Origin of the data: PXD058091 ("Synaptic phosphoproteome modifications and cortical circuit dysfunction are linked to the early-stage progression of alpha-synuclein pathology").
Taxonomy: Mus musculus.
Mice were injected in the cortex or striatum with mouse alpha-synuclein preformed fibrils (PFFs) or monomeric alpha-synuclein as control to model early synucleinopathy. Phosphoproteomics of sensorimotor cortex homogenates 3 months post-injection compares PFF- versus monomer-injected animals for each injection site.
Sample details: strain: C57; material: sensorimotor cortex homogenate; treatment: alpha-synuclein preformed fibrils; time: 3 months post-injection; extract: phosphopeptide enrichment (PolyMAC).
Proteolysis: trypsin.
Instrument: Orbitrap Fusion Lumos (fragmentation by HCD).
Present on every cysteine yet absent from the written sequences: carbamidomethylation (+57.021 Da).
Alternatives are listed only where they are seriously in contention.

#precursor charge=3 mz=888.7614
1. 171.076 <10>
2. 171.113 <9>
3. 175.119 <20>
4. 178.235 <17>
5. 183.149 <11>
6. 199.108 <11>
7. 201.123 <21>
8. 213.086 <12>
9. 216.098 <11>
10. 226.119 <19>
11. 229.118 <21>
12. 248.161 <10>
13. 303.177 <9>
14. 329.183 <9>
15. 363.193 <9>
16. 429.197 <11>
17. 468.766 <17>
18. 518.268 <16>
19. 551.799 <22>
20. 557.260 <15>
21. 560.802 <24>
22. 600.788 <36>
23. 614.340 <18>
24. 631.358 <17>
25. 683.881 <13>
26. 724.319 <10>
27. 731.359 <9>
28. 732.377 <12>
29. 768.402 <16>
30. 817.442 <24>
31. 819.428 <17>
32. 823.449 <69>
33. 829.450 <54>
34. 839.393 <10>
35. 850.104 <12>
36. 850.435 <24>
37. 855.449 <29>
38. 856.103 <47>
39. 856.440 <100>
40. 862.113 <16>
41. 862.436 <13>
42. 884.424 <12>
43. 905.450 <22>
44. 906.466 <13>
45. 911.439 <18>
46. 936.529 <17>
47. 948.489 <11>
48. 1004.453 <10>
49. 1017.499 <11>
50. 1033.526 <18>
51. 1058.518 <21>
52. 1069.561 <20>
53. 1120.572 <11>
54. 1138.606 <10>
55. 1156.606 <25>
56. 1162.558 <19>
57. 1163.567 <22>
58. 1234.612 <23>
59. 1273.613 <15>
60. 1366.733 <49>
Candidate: FPAAARPRS(+79.97)PS(+79.97)PISTLSHLAGSAGR
Certainty: good
Alternatives: none
Elemental formula: C109H180N36O38P2; Monoisotopic mass: 2663.2734 Da; Precursor mass error: -4.2 ppm; Bonds covered: 10 of 24; Species: Mus musculus
Fragment matches:
1. 171.076 <10> unknown
2. 171.113 <9> unknown
3. 175.119 <20> y1
4. 178.235 <17> unknown
5. 183.149 <11> unknown
6. 199.108 <11> unknown
7. 201.123 <21> unknown
8. 213.086 <12> unknown
9. 216.098 <11> int AGS
10. 226.119 <19> unknown
11. 229.118 <21> unknown
12. 248.161 <10> unknown
13. 303.177 <9> y3
14. 329.183 <9> int LAGS
15. 363.193 <9> unknown
16. 429.197 <11> unknown
17. 468.766 <17> b9-98^2
18. 518.268 <16> y6
19. 551.799 <22> unknown
20. 557.260 <15> unknown
21. 560.802 <24> unknown
22. 600.788 <36> b11-98^2
23. 614.340 <18> b6
24. 631.358 <17> y7
25. 683.881 <13> y14^2
26. 724.319 <10> unknown
27. 731.359 <9> unknown
28. 732.377 <12> unknown
29. 768.402 <16> y8
30. 817.442 <24> unknown
31. 819.428 <17> unknown
32. 823.449 <69> unknown
33. 829.450 <54> unknown
34. 839.393 <10> unknown
35. 850.104 <12> unknown
36. 850.435 <24> unknown
37. 855.449 <29> y9
38. 856.103 <47> prec-98^3
39. 856.440 <100> b16-98^2
40. 862.113 <16> unknown
41. 862.436 <13> unknown
42. 884.424 <12> unknown
43. 905.450 <22> unknown
44. 906.466 <13> unknown
45. 911.439 <18> unknown
46. 936.529 <17> b9-98
47. 948.489 <11> unknown
48. 1004.453 <10> unknown
49. 1017.499 <11> unknown
50. 1033.526 <18> unknown
51. 1058.518 <21> unknown
52. 1069.561 <20> y11
53. 1120.572 <11> unknown
54. 1138.606 <10> y12-18
55. 1156.606 <25> y12
56. 1162.558 <19> unknown
57. 1163.567 <22> unknown
58. 1234.612 <23> unknown
59. 1273.613 <15> unknown
60. 1366.733 <49> y14